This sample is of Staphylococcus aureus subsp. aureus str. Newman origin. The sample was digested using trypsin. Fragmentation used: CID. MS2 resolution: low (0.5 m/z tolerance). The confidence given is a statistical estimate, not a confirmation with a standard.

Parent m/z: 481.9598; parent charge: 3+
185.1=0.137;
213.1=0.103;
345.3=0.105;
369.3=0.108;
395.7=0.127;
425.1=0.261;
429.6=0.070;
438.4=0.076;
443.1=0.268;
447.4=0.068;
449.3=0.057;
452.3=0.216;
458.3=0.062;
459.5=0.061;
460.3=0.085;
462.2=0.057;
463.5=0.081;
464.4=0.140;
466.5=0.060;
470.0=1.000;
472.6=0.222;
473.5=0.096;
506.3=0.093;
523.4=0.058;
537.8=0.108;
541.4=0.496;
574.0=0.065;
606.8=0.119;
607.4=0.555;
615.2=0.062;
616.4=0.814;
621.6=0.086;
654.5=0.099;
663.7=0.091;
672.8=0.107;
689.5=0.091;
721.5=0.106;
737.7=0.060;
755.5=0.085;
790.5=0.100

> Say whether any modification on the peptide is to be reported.
The answer is yes: a heavy SILAC label on K3 and a heavy SILAC label on R13.

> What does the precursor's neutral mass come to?
Subtract 1.00728 from the m/z and multiply the result by 3: 1442.858 Da.

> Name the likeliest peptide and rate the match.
{"VIK[+8.0142]NPETIATAIR[+10.0083]": "99%"}

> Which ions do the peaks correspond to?
y1+ 185.1, b2+ 213.1, b6++ 345.3, y3+ 369.3, b7++ 395.7, y12+++ 449.3, b8++ or y4-H2O+ 452.3, b4+ 463.5, y5-H2O+ 523.4, y5+ 541.4, b11++ 574.0, y11-H2O++ 607.4, y11++ 616.4, b12-H2O++ 621.6, y6+ 654.5, b6+ 689.5, y7+ 755.5, b7+ 790.5